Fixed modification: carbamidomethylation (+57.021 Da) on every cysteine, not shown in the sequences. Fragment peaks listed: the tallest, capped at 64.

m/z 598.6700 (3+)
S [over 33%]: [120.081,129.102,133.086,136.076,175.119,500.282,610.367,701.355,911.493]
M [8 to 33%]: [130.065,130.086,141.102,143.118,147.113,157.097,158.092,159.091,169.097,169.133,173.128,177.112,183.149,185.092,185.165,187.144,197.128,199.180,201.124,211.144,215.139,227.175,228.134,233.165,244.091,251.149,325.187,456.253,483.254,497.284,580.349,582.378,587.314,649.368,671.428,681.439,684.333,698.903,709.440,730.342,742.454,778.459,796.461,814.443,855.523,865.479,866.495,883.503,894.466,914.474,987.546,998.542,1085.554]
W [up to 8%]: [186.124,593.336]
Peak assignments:
y1 +R 175.119
y4 +PLD 500.282
y5 +S 587.314
y6 +N 701.355
y7 +L 814.443
y8 +P 911.493
y8++ 456.253
y9 +S 998.542
y10 +S 1085.554
y12++ +IV 649.368
b4 497.284
b5 +I 610.367
b6 +V 709.440
b7 +S 796.461
b8 +S 883.503
y1-NH3 158.092
y4-NH3 483.254
y6-NH3 684.333
y8-NH3 894.466
b5-NH3 593.336
b7-H2O 778.459
b8-H2O 865.479
a6 681.439
internal-PS-CO 157.097
internal-SI-CO 173.128
internal-IP-CO 183.149
internal-PS 185.092
internal-SI 201.124
internal-IP 211.144
internal-LN 228.134
internal-PLN 325.187
Hits: {"(+43.01)-RIPSIVSSPLNSPLDR": "90%"}
Elemental formula: C77H132N24O25 | Calculated mass: 1792.9795 Da | Mass error: +4.8 ppm | Taxon: Homo sapiens | Precursor neutral mass: 1792.988 Da | Residues the ladder does not order: R1-S4, P13-D15

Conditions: Material from Homo sapiens was analysed. Conditions of this sample: run type: fraction series; strain: HEK293; material: cells; dose: 250 µg peptide; fraction: 06. Protease: trypsin. Spectra were acquired by HCD fragmentation.